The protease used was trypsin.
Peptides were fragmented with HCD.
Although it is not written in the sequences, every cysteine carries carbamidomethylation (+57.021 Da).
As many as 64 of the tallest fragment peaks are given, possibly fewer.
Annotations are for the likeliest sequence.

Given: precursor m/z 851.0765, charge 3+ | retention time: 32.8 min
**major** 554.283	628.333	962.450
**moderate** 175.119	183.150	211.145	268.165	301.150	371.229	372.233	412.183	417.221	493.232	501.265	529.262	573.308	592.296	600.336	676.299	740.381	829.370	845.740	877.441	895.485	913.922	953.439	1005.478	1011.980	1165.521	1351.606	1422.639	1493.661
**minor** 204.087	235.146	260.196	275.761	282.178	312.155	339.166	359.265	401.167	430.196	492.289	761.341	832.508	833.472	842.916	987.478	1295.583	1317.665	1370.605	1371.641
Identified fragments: 175.119 [y1], 417.221 [y4], 554.283 [y5], 740.381 [y7], 877.441 [y8], 1165.521 [y11], 1351.606 [y13], 676.299 [y13++], 1422.639 [y14], 1493.661 [y15], 913.922 [y18++], 962.450 [y19++], 1011.980 [y20++], 301.150 [b3], 430.196 [b4], 529.262 [b5], 628.333 [b6], 895.485 [b9], 987.478 [y10-H2O], 953.439 [y19-H2O++], 412.183 [b4-H2O], 592.296 [b12-NH3++], 829.370 [b17-NH3++], 501.265 [a5], 600.336 [a6], 268.165 [int(PGL)], 401.167 [int(GDEV)], 573.308 [int(PGLYAA)]
Best candidate: KGDEVVPGLYAAGECGAHSVHGANR
Reliability: 99%
Modified residues: only the fixed ones | Share of listed intensity explained: 71%